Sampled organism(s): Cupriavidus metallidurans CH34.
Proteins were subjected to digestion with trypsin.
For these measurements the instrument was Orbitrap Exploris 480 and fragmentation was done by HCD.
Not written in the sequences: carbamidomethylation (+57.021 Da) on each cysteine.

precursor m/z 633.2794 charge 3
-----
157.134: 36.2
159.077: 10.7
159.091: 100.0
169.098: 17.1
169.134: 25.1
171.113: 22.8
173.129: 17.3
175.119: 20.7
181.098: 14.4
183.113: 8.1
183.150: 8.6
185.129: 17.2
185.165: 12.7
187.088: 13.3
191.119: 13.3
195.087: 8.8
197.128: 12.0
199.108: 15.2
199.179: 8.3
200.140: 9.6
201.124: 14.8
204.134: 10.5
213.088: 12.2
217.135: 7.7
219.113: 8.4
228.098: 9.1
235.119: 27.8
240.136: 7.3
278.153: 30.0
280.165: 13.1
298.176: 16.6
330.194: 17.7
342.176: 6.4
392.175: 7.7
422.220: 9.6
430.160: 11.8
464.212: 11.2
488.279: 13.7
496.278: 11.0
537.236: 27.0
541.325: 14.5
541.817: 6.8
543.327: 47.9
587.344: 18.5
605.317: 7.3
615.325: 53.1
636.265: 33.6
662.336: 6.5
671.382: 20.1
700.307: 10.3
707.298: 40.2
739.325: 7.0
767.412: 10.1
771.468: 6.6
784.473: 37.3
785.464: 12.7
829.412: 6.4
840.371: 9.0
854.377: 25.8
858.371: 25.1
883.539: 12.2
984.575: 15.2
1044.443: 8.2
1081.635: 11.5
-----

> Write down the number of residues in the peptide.
Length: 17 residues.

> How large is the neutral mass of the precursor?
M = (m/z − 1.00728) × 3 = 1896.816 Da.

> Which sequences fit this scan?
HGLNDYTGWFAGDADMK [99%]

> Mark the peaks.
159.091  Imm-W
195.087  b2
278.153  y2
392.175  b7-H2O²⁺
422.220  b4
464.212  y4
537.236  b5
636.265  y6
700.307  b6
707.298  y7
840.371  b8-H2O
854.377  y8
858.371  b8
1044.443  b9
Probable co-eluting peptide: ALPTVLQPLTGR (2+, m/z 633.38): y1 175.119, b2 185.129, y5 543.327, y6 671.382, y8 883.539, y9 984.575, y10 1081.635